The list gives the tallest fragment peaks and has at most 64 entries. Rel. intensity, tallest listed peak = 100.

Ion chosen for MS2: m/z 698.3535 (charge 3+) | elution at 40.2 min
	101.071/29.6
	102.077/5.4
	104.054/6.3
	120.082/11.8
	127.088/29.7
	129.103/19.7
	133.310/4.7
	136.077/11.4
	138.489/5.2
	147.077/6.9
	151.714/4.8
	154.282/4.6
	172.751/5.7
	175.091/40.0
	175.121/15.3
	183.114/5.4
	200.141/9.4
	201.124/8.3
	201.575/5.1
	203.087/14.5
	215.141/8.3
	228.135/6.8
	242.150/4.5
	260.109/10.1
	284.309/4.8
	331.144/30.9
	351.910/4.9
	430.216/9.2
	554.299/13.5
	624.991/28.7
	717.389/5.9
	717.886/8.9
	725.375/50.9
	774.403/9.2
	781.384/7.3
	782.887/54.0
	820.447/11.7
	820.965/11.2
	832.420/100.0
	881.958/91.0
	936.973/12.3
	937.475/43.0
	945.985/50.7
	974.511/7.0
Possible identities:
1. AMQVVDNLDELEEYLRR	90%
PTMs: none | Explained intensity: 73% | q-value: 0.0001 | Protein's organism: Acididesulfobacillus acetoxydans | Residues the ladder does not order: A1-M2, N7-D9, E10-R16
Labelled peaks: {"Imm-Q": 101.071, "Imm-Q iso1": 102.077, "Imm-M": 104.054, "Imm-Y": 136.077, "a(2)": 175.091, "y(1)": 175.121, "internal QV-CO": 200.141, "b(2)": 203.087, "internal QV": 228.135, "internal MQ": 260.109, "b(3)": 331.144, "b(4)": 430.216, "y(8)++": 554.299, "y(11)++": 725.375, "y(12)++": 782.887, "y(13)++": 832.420, "y(14)++": 881.958, "y(15)-H2O++": 936.973, "y(15)-NH3++": 937.475, "y(15)++": 945.985}

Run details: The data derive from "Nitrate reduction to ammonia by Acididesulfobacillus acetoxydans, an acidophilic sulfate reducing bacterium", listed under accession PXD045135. The sample originates from Acididesulfobacillus acetoxydans. Proteolysis: trypsin. For these measurements the instrument was Orbitrap Exploris 480 and fragmentation was done by HCD.